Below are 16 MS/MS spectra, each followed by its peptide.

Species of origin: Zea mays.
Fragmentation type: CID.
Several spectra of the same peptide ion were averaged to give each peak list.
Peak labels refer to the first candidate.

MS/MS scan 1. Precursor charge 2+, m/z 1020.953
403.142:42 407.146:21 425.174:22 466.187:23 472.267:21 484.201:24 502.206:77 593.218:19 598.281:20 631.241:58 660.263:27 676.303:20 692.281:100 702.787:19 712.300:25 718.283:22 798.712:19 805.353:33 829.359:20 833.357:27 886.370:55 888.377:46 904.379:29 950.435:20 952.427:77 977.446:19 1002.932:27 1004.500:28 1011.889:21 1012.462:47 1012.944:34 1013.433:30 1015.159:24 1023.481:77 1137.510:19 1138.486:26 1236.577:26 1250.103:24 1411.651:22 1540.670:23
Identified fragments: {"692.281": "y6", "805.353": "y7 +L", "952.427": "y8 +F", "1023.481": "y9 +A", "1137.510": "y10 +N", "1236.577": "y11 +V", "403.142": "b4", "502.206": "b5 +V", "631.241": "b6 +E", "718.283": "b7 +S", "904.379": "b9 +SV", "484.201": "b5-H2O", "886.370": "b9-H2O"}
ID: TADDVESSVNAFLSDDEAR, 99%

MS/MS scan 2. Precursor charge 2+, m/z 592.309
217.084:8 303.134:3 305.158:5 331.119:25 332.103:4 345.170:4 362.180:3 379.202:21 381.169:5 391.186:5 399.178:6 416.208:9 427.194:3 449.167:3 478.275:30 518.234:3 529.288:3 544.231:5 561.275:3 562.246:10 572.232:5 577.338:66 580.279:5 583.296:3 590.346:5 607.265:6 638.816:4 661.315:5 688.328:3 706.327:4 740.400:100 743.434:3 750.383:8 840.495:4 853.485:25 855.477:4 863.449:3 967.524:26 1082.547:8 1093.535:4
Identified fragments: {"379.202": "y3 +GFR", "478.275": "y4 +V", "577.338": "y5 +V", "740.400": "y6 +Y", "853.485": "y7 +L", "967.524": "y8 +N", "1082.547": "y9 +D", "217.084": "b2 +TD", "331.119": "b3 +N", "607.265": "b5 +LY", "706.327": "b6 +V", "305.158": "y2-NH3", "362.180": "y3-NH3", "688.328": "b6-H2O", "583.296": "precursor-H2O²⁺", "391.186": "NLY internal"}
ID: TDNLYVVGFR, 99%

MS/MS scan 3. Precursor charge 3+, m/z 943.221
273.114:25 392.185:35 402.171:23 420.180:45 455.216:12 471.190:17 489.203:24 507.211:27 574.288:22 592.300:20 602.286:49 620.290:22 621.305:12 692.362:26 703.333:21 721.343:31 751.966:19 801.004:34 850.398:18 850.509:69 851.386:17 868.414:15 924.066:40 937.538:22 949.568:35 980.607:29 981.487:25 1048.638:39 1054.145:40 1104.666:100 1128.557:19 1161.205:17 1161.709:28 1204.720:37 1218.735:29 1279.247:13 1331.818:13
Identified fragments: {"850.509": "y7", "949.568": "y8 +V", "1048.638": "y9 +V", "1161.709": "y10 +I", "1218.735": "y11 +G", "1331.818": "y12 +L", "801.004": "y15²⁺ +VGL", "924.066": "y17²⁺ +FV", "980.607": "y18²⁺ +L", "1054.145": "y19²⁺ +F", "1104.666": "y20²⁺ +T", "1161.205": "y21²⁺ +I", "1204.720": "y22²⁺ +S", "273.114": "b4", "420.180": "b5 +F", "507.211": "b6 +S", "620.290": "b7 +I", "721.343": "b8 +T", "868.414": "b9 +F", "981.487": "b10 +L", "1128.557": "b11 +F", "402.171": "b5-H2O", "489.203": "b6-H2O", "602.286": "b7-H2O", "703.333": "b8-H2O", "850.398": "b9-H2O", "392.185": "a5", "592.300": "a7", "937.538": "precursor-NH3³⁺"}
ID: TGGGFSITFLFVVGLLGIVVGYILKRT, 99%

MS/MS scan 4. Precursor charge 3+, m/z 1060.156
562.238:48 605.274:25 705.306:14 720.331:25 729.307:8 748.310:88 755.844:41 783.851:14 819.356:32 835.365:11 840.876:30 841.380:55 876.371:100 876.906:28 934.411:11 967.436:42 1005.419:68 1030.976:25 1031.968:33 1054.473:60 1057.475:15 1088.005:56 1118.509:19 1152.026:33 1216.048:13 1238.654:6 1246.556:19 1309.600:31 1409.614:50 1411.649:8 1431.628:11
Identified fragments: {"562.238": "y5", "748.310": "y6 +W", "819.356": "y7 +A", "876.371": "y8 +G", "1005.419": "y9 +E", "1118.509": "y10 +I", "1246.556": "y11 +Q", "1409.614": "y12 +Y", "705.306": "y12²⁺", "934.411": "y18²⁺", "605.274": "b4", "720.331": "b12²⁺", "755.844": "b13²⁺ +A", "1030.976": "b18²⁺", "1152.026": "b20²⁺ +IE", "1216.048": "b22²⁺ +GA", "840.876": "b15-H2O²⁺", "841.380": "b15-NH3²⁺", "876.906": "b16-NH3²⁺", "1054.473": "precursor-NH3³⁺"}
ID: RDWFPSDFIFGAATSAYQIEGAWNEDGK, 90%

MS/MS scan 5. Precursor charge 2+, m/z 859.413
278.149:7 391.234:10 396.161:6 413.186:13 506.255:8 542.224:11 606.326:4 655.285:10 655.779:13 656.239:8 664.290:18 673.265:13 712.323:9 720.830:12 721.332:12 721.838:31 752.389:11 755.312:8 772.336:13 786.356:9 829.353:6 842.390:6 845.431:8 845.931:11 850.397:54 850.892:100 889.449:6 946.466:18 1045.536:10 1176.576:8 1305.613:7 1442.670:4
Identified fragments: {"278.149": "y2 +MK", "391.234": "y3 +I", "506.255": "y4 +D", "752.389": "y6 +FV", "889.449": "y7 +H", "946.466": "y8 +G", "1045.536": "y9 +V", "1176.576": "y10 +M", "1305.613": "y11 +E", "1442.670": "y12 +H", "721.838": "y12²⁺", "413.186": "b3 +QFH", "542.224": "b4 +E", "673.265": "b5 +M", "772.336": "b6 +V", "829.353": "b7 +G", "664.290": "b11²⁺", "720.830": "b12²⁺ +I", "786.356": "b13²⁺ +M", "396.161": "b3-NH3", "656.239": "b5-NH3", "755.312": "b6-NH3", "655.285": "b11-H2O²⁺", "655.779": "b11-NH3²⁺", "712.323": "b12-NH3²⁺", "850.397": "precursor-H2O²⁺", "850.892": "precursor-NH3²⁺", "721.332": "b12²⁺ M+1"}
ID: QFHEMVGHFVDIMK, 99%

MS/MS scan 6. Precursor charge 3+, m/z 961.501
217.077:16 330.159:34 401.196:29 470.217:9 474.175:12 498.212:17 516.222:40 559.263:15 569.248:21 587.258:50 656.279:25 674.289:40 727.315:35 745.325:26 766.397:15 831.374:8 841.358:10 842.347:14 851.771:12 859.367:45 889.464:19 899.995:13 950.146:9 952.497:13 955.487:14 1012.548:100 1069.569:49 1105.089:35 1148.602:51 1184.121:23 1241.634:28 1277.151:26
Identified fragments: {"766.397": "y8", "952.497": "y10 +SV", "899.995": "y18²⁺", "1012.548": "y20²⁺ +PQ", "1069.569": "y21²⁺ +N", "1105.089": "y22²⁺ +A", "1148.602": "y23²⁺ +S", "1184.121": "y24²⁺ +A", "1241.634": "y25²⁺ +D", "1277.151": "y26²⁺ +A", "851.771": "y26³⁺", "889.464": "y27³⁺ +I", "217.077": "b2 +SE", "330.159": "b3 +I", "401.196": "b4 +A", "516.222": "b5 +D", "587.258": "b6 +A", "674.289": "b7 +S", "745.325": "b8 +A", "859.367": "b9 +N", "498.212": "b5-H2O", "569.248": "b6-H2O", "656.279": "b7-H2O", "727.315": "b8-H2O", "841.358": "b9-H2O", "842.347": "b9-NH3", "559.263": "a6", "831.374": "a9", "955.487": "precursor-H2O³⁺"}
ID: SEIADASANPQGLLLEALHSVGYSGALAK, 90%

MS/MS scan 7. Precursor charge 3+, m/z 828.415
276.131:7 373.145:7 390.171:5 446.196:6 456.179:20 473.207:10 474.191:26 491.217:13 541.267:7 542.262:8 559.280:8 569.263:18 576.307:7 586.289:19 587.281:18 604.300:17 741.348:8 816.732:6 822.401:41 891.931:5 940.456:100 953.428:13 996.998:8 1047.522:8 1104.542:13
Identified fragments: {"741.348": "y6", "953.428": "y8 +PD", "541.267": "y9²⁺ +K", "891.931": "y16²⁺", "940.456": "y17²⁺ +P", "996.998": "y18²⁺ +I", "1047.522": "y19²⁺ +T", "1104.542": "y20²⁺ +N", "276.131": "b2 +QF", "390.171": "b3 +N", "491.217": "b4 +T", "604.300": "b5 +I", "373.145": "b3-NH3", "473.207": "b4-H2O", "474.191": "b4-NH3", "586.289": "b5-H2O", "587.281": "b5-NH3", "576.307": "a5", "822.401": "precursor-H2O³⁺"}
ID: QFNTIPGLMEGITKPDYATC[Carbamidomethyl]VK, 90%

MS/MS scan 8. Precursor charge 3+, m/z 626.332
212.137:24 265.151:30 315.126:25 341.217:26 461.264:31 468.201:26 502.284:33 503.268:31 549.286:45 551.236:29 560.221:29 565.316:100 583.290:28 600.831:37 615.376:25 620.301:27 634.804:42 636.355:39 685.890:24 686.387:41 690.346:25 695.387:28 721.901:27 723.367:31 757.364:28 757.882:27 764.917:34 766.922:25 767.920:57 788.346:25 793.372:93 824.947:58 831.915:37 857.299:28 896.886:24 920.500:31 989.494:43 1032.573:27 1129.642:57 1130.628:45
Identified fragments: {"1032.573": "y8", "1129.642": "y9 +P", "565.316": "y9²⁺", "600.831": "y10²⁺ +A", "636.355": "y11²⁺ +A", "685.890": "y12²⁺ +V", "764.917": "y14²⁺ +SA", "723.367": "PIEHFV internal", "686.387": "y12²⁺ M+1", "1130.628": "y9 M+1"}
ID: SSSSSAVAAPIEHFVLFK, 90%

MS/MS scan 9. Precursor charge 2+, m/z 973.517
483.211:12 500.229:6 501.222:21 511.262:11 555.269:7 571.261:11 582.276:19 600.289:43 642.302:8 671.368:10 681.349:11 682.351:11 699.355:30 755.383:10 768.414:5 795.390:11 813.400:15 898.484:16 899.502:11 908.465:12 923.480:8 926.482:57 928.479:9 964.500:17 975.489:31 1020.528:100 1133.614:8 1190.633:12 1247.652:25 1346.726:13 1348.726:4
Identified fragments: {"500.229": "y4", "571.261": "y5 +A", "642.302": "y6 +A", "755.383": "y7 +L", "923.480": "y9 +PA", "1020.528": "y10 +P", "1133.614": "y11 +L", "1190.633": "y12 +G", "1247.652": "y13 +G", "1346.726": "y14 +V", "501.222": "b6", "600.289": "b7 +V", "699.355": "b8 +V", "813.400": "b10 +GG", "926.482": "b11 +L", "483.211": "b6-H2O", "582.276": "b7-H2O", "681.349": "b8-H2O", "795.390": "b10-H2O", "908.465": "b11-H2O", "671.368": "a8", "898.484": "a11", "964.500": "precursor-H2O²⁺", "899.502": "a11 M+1"}
ID: TGGLGDVVGGLPPALAAMGHR, 99%

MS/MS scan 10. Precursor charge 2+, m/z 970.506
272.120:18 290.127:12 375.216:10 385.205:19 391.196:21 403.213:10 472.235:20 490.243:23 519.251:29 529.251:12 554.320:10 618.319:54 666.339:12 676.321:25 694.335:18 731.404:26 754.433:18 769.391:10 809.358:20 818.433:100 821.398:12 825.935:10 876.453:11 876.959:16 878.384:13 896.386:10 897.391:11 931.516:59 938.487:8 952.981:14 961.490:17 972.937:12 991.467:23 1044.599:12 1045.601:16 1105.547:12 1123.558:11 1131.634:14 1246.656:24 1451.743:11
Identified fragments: {"391.196": "y3 +M[Oxidation]PK", "519.251": "y4 +Q", "618.319": "y5 +V", "731.404": "y6 +I", "818.433": "y7 +S", "931.516": "y8 +L", "1044.599": "y9 +L", "1131.634": "y10 +S", "1246.656": "y11 +D", "769.391": "y14²⁺ +SGF", "825.935": "y15²⁺ +L", "876.453": "y16²⁺ +T", "290.127": "b3 +TST", "403.213": "b4 +L", "490.243": "b5 +S", "694.335": "b7 +GF", "809.358": "b8 +D", "896.386": "b9 +S", "554.320": "y5-CH4SO", "754.433": "y7-CH4SO", "272.120": "b3-H2O", "385.205": "b4-H2O", "472.235": "b5-H2O", "529.251": "b6-H2O", "676.321": "b7-H2O", "878.384": "b9-H2O", "991.467": "b10-H2O", "375.216": "a4", "666.339": "a7", "938.487": "precursor-CH4SO²⁺", "961.490": "precursor-H2O²⁺", "876.959": "y16²⁺ M+1", "897.391": "b9 M+1"}
ID: TSTLSGFDSLLSIVQM[Oxidation]PK, 99%

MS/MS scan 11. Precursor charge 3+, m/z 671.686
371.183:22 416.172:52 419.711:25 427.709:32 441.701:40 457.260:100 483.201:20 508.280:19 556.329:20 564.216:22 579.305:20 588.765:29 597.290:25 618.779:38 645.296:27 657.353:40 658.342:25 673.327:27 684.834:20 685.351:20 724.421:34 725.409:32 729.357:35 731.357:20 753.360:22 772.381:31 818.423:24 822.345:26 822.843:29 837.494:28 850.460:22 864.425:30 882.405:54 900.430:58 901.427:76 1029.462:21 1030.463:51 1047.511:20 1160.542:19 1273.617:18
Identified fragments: {"457.260": "y4", "556.329": "y5 +V", "724.421": "y7 +PA", "837.494": "y8 +L", "371.183": "b3 +QIE", "900.430": "b8", "1047.511": "b9 +F", "483.201": "b4-NH3", "753.360": "b7-H2O", "882.405": "b8-H2O", "1029.462": "b9-H2O", "1030.463": "b9-NH3"}
ID: QIEEIASEFELPAVPLEV, 90%

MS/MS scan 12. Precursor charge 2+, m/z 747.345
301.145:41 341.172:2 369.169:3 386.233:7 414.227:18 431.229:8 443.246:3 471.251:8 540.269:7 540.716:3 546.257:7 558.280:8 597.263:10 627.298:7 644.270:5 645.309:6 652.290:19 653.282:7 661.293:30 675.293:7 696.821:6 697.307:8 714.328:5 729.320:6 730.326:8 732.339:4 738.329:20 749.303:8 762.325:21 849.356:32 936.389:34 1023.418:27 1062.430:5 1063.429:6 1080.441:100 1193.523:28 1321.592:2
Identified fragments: {"431.229": "y3 +QQR", "546.257": "y4 +D", "675.293": "y5 +E", "762.325": "y6 +S", "849.356": "y7 +S", "936.389": "y8 +S", "1023.418": "y9 +S", "1080.441": "y10 +G", "540.716": "y10²⁺", "1193.523": "y11 +I", "597.263": "y11²⁺", "1321.592": "y12 +Q", "661.293": "y12²⁺", "301.145": "b3 +TAQ", "414.227": "b4 +I", "471.251": "b5 +G", "558.280": "b6 +S", "645.309": "b7 +S", "732.339": "b8 +S", "1063.429": "b11 +SED", "1062.430": "y10-H2O", "652.290": "y12-H2O²⁺", "540.269": "b6-H2O", "627.298": "b7-H2O", "714.328": "b8-H2O", "386.233": "a4", "738.329": "precursor-H2O²⁺"}
ID: TAQIGSSSSEDQQR, 99%

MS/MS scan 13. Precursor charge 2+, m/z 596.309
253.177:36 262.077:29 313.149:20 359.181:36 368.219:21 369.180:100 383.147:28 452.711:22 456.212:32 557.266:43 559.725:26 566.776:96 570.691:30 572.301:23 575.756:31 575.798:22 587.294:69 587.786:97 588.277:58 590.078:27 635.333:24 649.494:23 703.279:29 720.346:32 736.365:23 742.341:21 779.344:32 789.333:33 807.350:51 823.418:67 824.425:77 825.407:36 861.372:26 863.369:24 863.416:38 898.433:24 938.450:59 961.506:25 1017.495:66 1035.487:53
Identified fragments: {"635.333": "y5", "736.365": "y6 +T", "823.418": "y7 +S", "938.450": "y8 +D", "1035.487": "y9 +P", "369.180": "b3 +RPD", "456.212": "b4 +S", "557.266": "b5 +T", "720.346": "b6 +Y", "807.350": "b7 +S", "452.711": "b8²⁺ +P", "1017.495": "b9 +L", "368.219": "y3-NH3", "703.279": "b6-NH3", "789.333": "b7-H2O", "587.294": "precursor-H2O²⁺", "587.786": "precursor-NH3²⁺", "588.277": "precursor-NH3²⁺ M+1"}
ID: RPDSTYSPLR, 99%

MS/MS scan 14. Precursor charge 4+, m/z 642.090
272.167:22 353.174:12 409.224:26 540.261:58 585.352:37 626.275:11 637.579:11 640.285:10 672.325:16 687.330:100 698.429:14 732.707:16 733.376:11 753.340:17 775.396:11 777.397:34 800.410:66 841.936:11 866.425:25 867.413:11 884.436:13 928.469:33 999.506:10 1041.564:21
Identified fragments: {"272.167": "y2 +PR", "409.224": "y3 +H", "540.261": "y4 +M", "687.330": "y5 +F", "800.410": "y6 +L", "928.469": "y7 +Q", "999.506": "y8 +A", "672.325": "y11²⁺ +WGT", "777.397": "y13²⁺ +PL", "732.707": "y19³⁺", "775.396": "y20³⁺ +Q", "884.436": "b8", "733.376": "b13²⁺", "353.174": "b3-NH3", "640.285": "b6-NH3", "753.340": "b7-H2O", "866.425": "b8-H2O", "867.413": "b8-NH3", "637.579": "precursor-H2O⁴⁺"}
ID: QLQGETNIKPLWGTAQLFMHPR, 99%

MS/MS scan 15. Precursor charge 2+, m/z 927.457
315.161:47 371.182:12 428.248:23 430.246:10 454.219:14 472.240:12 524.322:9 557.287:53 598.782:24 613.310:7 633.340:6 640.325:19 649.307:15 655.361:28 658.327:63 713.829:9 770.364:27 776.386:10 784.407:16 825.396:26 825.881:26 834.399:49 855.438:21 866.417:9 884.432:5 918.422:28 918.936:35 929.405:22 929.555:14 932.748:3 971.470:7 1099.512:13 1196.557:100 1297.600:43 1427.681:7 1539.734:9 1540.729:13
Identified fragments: {"524.322": "y4", "655.361": "y5 +M", "784.407": "y6 +E", "855.438": "y7 +A", "1099.512": "y9 +ED", "1196.557": "y10 +P", "598.782": "y10²⁺", "1297.600": "y11 +T", "649.307": "y11²⁺", "713.829": "y12²⁺ +E", "1539.734": "y13 +L", "770.364": "y13²⁺", "834.399": "y14²⁺ +Q", "315.161": "b3 +SVQ", "428.248": "b4 +L", "557.287": "b5 +E", "658.327": "b6 +T", "884.432": "b8 +PE", "825.396": "y14-H2O²⁺", "825.881": "y14-NH3²⁺", "640.325": "b6-H2O", "866.417": "b8-H2O", "918.422": "precursor-H2O²⁺", "918.936": "precursor-NH3²⁺", "371.182": "QLE internal", "472.240": "QLET internal", "1540.729": "y13 M+1"}
ID: SVQLETPEDAEMHVLR, 99%

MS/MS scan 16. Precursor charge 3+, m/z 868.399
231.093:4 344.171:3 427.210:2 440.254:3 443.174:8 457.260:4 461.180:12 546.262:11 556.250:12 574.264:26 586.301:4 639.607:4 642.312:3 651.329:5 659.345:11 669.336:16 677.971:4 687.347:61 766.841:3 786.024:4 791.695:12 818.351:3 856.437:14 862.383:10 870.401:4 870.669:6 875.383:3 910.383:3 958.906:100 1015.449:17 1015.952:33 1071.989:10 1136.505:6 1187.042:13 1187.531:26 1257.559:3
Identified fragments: {"910.383": "y13²⁺", "958.906": "y14²⁺ +P", "1015.449": "y15²⁺ +L", "1071.989": "y16²⁺ +L", "1136.505": "y17²⁺ +E", "1187.042": "y18²⁺ +T", "791.695": "y18³⁺", "231.093": "b2 +TE", "461.180": "b4 +TE", "574.264": "b5 +L", "687.347": "b6 +L", "443.174": "b4-H2O", "556.250": "b5-H2O", "669.336": "b6-H2O", "546.262": "a5", "659.345": "a6", "862.383": "precursor-H2O³⁺", "344.171": "TEL internal", "457.260": "TELL internal", "1015.952": "y15²⁺ M+1", "1187.531": "y18²⁺ M+1"}
ID: TETELLPQC[Carbamidomethyl]WEQINHQYEER, 90%